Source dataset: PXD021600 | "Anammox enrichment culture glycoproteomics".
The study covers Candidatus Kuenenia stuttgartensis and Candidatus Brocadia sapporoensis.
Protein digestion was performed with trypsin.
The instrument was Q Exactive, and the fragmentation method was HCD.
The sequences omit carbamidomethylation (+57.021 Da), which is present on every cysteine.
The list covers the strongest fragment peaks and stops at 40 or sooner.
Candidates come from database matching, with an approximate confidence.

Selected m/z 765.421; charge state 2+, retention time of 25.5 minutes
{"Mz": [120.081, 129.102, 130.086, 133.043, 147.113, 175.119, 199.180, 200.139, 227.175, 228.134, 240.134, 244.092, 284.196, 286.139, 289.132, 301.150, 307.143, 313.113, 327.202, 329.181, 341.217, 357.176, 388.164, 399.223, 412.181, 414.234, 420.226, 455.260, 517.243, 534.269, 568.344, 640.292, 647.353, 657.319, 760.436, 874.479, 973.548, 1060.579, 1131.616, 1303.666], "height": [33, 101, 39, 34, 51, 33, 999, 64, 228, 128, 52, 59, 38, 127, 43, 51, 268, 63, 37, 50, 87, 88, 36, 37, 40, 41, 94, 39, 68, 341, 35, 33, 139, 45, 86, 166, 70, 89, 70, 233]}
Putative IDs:
1. IIGDASVNLINLCK - high
Modified residues: only the fixed ones | Explained intensity: 91% | Backbone bonds with an ion: 12 of 13 | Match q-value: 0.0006 | Neutral mass: 1528.827 Da
Explained peaks: [(129.102, "y1-H2O+"), (130.086, "y1-NH3+"), (133.043, "immonium C(cam)"), (147.113, "y1+"), (199.180, "a2+"), (200.139, "internal NL-CO"), (227.175, "b2+"), (228.134, "internal NL"), (244.092, "internal GDA"), (284.196, "b3+"), (286.139, "internal IGD"), (289.132, "y2-H2O+"), (301.150, "internal SVN"), (307.143, "y2+"), (327.202, "internal VNL"), (341.217, "internal NLI"), (357.176, "internal IGDA"), (388.164, "internal NLC"), (399.223, "b4+"), (414.234, "internal SVNL"), (420.226, "y3+"), (455.260, "internal NLIN"), (517.243, "y4-NH3+"), (534.269, "y4+"), (647.353, "y5+"), (760.436, "y6+"), (874.479, "y7+"), (973.548, "y8+"), (1060.579, "y9+"), (1131.616, "y10+"), (1303.666, "y12+")]